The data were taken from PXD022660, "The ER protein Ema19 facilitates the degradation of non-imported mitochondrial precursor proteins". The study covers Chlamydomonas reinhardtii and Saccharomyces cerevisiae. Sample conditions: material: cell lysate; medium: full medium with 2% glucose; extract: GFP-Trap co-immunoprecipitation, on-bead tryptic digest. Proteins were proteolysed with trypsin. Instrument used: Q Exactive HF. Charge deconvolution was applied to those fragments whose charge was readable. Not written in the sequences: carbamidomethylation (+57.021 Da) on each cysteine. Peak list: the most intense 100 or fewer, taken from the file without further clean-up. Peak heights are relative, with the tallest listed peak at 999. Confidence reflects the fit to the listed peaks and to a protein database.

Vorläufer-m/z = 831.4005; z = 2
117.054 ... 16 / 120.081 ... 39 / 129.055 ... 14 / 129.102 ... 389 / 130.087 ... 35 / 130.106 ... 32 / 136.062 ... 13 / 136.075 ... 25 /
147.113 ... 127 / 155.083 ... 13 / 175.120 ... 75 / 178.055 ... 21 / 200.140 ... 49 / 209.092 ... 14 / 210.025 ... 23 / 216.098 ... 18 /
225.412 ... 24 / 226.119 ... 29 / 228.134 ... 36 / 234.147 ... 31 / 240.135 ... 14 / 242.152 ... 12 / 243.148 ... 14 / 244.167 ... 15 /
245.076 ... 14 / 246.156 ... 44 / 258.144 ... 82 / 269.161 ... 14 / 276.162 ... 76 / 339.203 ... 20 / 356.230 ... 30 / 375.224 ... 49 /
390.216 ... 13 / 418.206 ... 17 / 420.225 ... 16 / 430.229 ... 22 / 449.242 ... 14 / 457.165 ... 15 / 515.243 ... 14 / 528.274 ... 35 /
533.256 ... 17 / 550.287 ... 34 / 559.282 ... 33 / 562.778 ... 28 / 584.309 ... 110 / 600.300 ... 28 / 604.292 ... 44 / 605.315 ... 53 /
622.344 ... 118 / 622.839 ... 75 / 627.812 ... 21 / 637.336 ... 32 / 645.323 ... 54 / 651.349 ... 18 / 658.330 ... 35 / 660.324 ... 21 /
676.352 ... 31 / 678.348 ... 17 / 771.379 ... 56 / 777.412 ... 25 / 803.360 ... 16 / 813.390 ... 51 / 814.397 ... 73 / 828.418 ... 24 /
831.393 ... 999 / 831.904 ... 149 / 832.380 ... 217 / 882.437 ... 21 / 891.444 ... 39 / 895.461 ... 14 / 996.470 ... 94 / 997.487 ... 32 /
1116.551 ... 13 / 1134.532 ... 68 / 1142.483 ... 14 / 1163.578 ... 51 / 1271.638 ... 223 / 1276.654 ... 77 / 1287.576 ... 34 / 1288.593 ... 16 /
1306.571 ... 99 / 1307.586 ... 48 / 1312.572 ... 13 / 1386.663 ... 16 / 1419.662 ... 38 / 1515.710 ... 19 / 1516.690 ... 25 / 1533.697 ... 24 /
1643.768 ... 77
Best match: KNIGDNENTATEVEK - confident, 99%
Modified residues: none | Calculated monoisotopic mass: 1660.7904 Da | Precursor mass error: -2.4 ppm | Backbone bonds with an ion: 11 of 14 | Protein match: S-adenosyl-L-methionine-dependent tRNA 4-demethylwyosine synthase (TYW1, Q08960) | Neutral mass: 1660.786 Da
Explained peaks: 129.102 y(1)-H2O | 147.113 y(1) | 1306.571 y(12) | 258.144 y(2)-H2O | 1134.532 y(10) | 771.379 b(7) | 605.315 y(5) | 375.224 y(3) | 891.444 y(8) | 1419.662 y(13) | 658.330 y(6)-H2O | 130.087 y(1)-NH3 | 528.274 b(5) | 1287.576 b(12) | 130.106 y(1)-H2O isotope | 676.352 y(6) | 356.230 b(3) | 226.119 b(2)-NH3 | 777.412 y(7) | 1516.690 y(14)-NH3 | 1533.697 y(14) | 339.203 b(3)-NH3 | 1515.710 b(14) | 1386.663 b(13) | 243.148 b(2)